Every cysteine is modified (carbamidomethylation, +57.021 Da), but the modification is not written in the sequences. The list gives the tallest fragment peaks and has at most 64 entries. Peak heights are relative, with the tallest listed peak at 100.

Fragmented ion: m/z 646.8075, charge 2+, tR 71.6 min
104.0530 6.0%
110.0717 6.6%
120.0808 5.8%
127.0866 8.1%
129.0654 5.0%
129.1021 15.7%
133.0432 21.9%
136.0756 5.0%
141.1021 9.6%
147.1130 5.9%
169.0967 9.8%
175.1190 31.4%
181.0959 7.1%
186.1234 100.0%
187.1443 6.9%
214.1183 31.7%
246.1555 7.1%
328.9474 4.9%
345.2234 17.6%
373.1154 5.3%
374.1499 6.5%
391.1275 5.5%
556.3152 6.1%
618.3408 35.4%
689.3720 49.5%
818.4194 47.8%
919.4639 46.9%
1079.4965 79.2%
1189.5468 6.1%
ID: NVCTEAGMAAIR
Estimated confidence: very strong
Mass error: -0.7 ppm; Matched intensity: 79%; Cleavages seen: 6 of 11; Measured neutral mass: 1291.600 Da
Ion assignments: 104.0530 is imm(M); 129.0654 is internal AG; 133.0432 is imm(C(cam)); 175.1190 is y1; 186.1234 is a2; 214.1183 is b2; 373.1154 is internal CTE-H2O; 374.1499 is b3; 391.1275 is internal CTE; 618.3408 is y6; 689.3720 is y7; 818.4194 is y8; 919.4639 is y9; 1079.4965 is y10

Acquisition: Proteolysis was carried out with trypsin. MS/MS acquired on Q Exactive.